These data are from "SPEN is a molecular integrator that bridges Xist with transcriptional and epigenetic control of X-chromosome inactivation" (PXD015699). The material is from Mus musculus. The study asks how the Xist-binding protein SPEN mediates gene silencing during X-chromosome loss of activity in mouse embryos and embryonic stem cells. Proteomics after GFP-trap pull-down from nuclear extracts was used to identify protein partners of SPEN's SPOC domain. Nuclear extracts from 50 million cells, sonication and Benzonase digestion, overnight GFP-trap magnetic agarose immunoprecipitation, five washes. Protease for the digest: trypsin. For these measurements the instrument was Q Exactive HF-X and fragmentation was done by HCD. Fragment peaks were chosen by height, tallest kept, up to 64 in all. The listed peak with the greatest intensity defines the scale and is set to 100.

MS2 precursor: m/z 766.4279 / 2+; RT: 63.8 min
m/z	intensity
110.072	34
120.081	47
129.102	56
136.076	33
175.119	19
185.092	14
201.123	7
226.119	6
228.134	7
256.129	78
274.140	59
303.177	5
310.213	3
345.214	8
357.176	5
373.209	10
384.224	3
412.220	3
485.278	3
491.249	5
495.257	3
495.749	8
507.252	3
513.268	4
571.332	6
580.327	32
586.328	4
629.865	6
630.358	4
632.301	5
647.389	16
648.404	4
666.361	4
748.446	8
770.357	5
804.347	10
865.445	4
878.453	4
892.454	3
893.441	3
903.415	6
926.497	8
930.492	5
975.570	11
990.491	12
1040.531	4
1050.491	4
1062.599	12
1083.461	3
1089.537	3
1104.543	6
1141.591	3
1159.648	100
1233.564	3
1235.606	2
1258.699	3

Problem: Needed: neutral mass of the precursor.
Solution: 1530.841 Da, where the mass equals 2 times (m/z − 1.00728).

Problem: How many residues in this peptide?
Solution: Length: 15 residues.

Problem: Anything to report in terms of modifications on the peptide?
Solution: Modifications to report: none.

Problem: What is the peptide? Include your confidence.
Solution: SSVVPSGGLTPVYIR (99%)

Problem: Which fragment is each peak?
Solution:
imm(Y)	136.076
y1	175.119
int. PS	185.092
int. GGL	228.134
b3-H2O	256.129
b3	274.140
a4	345.214
b4	373.209
int. PSGGL	412.220
int. PSGGLT	513.268
y11-H2O++	571.332
y11++	580.327
y12++	629.865
y5-NH3	630.358
y5	647.389
y6	748.446
y9	975.570
y10	1062.599
y11	1159.648

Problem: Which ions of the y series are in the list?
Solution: y1, y5, y6, y9, y10, y11 and y12.